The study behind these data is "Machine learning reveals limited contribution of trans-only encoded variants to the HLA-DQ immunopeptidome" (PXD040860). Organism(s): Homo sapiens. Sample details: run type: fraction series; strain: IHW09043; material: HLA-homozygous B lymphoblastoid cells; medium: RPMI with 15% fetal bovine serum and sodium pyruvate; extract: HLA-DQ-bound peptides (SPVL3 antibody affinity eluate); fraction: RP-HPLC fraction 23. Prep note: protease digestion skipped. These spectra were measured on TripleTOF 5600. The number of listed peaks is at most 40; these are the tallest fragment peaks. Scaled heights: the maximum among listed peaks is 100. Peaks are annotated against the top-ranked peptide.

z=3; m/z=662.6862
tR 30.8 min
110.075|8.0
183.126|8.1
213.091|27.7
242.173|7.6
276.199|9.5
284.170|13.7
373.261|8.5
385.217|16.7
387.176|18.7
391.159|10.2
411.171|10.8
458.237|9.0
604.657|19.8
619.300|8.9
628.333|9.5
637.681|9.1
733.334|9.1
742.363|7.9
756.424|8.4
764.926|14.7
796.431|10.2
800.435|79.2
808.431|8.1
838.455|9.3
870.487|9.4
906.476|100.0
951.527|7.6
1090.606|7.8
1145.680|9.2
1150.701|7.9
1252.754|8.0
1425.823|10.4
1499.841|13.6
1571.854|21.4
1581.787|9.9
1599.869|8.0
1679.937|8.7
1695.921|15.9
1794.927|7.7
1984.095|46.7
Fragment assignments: y5 = 458.237, y7 = 628.333, b3 = 387.176, b6 = 733.334, b13^2+ = 764.926, b14 = 1599.869, b14^2+ = 800.435, b16^2+ = 906.476, b13-NH3^2+ = 756.424, b15-NH3 = 1679.937, b16-NH3 = 1794.927, int. PD = 213.091, int. VRE = 385.217, int. DQF = 391.159
Sequence: DRDQFAKLVREVAAPDVG (0.90)
Modifications: none | Elemental formula: C86H140N26O28 | Monoisotopic mass: 1985.0330 Da | Intensity explained: 52% | Backbone bonds with an ion: 6 of 17 | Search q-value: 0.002 | Protein: Flotillin-2 (FLOT2, Q14254) | Stretches of unproven order: D1-D3, Q4-A6, K7-E11, V12-A13, P15-D16, V17-G18